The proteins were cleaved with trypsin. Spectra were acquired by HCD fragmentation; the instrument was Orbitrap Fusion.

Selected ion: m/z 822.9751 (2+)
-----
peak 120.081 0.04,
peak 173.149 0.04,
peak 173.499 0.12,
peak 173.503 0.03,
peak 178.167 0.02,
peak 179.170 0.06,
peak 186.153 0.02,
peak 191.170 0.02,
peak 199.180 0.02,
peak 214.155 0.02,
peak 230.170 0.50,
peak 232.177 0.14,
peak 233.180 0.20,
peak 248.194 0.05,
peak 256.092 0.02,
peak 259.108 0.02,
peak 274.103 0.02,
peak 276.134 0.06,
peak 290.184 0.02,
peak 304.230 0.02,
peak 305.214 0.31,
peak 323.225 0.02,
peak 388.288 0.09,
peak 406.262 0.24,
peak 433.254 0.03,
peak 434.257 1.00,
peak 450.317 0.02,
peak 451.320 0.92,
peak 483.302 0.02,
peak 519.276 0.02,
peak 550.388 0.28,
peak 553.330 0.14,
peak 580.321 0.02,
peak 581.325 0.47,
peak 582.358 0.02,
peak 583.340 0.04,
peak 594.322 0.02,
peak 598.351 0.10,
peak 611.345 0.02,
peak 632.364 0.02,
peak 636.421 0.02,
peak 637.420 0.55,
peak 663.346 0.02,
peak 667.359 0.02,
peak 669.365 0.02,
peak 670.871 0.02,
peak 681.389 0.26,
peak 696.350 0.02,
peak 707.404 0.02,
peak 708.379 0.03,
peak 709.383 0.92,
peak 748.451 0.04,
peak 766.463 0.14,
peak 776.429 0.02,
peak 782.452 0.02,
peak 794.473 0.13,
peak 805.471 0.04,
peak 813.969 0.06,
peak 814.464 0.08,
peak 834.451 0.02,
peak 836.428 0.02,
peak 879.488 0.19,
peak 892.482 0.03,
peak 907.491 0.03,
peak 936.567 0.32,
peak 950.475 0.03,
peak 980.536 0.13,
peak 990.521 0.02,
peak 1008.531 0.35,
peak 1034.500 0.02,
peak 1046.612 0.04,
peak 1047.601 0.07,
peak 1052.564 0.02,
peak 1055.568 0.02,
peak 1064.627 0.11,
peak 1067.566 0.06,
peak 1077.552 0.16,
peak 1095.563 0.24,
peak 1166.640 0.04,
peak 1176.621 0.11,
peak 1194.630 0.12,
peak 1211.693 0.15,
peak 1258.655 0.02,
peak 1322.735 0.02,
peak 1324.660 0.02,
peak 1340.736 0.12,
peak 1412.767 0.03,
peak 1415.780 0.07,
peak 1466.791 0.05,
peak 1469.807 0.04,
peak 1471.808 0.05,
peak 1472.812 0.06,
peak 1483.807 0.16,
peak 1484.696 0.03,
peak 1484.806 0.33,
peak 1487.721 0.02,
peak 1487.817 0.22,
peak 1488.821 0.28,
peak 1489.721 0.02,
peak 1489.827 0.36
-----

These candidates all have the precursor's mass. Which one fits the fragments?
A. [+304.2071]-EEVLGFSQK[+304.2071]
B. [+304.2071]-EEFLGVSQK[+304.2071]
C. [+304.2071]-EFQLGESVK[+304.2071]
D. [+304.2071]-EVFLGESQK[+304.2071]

C: [+304.2071]-EFQLGESVK[+304.2071].

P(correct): 99%
Fragment matches: b1 = 434.257; y1 = 451.320; b3 = 709.383; y3 = 637.420; b2 = 581.325; b6 = 1008.531; y6 = 936.567; whole tag = 305.214; y2 = 550.388; a3 = 681.389; b7 = 1095.563; a1 = 406.262; b5 = 879.488; b7-H2O = 1077.552; y8 = 1211.693; a2 = 553.330; y4 = 766.463; a6 = 980.536; b8 = 1194.630; y7 = 1064.627; b8-H2O = 1176.621; precursor-NH3++ = 814.464; y7-NH3 = 1047.601; precursor-H2O++ = 813.969; int. FQ = 276.134; a7 = 1067.566; a8 = 1166.640; y4-H2O = 748.451; imm(F) = 120.081; y7-H2O = 1046.612; y5-H2O = 805.471; int. GES-H2O = 256.092; b6-H2O = 990.521; int. GES = 274.103